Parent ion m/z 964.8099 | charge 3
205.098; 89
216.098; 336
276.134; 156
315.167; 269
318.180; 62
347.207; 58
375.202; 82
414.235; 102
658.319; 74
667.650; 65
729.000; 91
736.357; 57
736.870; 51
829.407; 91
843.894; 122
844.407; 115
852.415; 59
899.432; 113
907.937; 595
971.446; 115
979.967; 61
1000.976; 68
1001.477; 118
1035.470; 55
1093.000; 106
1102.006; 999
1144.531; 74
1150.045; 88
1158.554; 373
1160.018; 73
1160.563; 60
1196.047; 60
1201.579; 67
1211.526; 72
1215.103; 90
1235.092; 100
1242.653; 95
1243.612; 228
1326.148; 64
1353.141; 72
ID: SQVVKEGYTIHGNTGDQWSDLLGFAVA
Match probability: 0.90
Monoisotopic mass: 2891.4090 Da; Error: -0.4 ppm; Bond coverage: 11 of 26; Measured neutral mass: 2891.408 Da
Fragment ions:
* 205.10 = internal GF
* 216.10 = b2
* 276.13 = internal GFA
* 315.17 = b3
* 318.18 = internal LGF
* 375.20 = internal GFAV
* 414.24 = b4
* 899.43 = b17-NH3++
* 907.94 = b17++
* 1000.98 = b18++
* 1001.48 = y19++
* 1093.00 = b20-H2O++
* 1102.01 = b20++
* 1150.05 = b21-NH3++
* 1158.55 = b21++
* 1215.10 = b22++
* 1235.09 = b23-NH3++
* 1242.65 = b11
* 1243.61 = b23++

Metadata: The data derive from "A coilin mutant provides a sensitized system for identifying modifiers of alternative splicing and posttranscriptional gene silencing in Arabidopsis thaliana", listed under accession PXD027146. Species: Arabidopsis thaliana. Sample details: strain: Col-0; material: seedlings; time: 2 weeks old. Proteins were cut into peptides with trypsin. The measurements used Q Exactive as the mass spectrometer and HCD for fragmentation.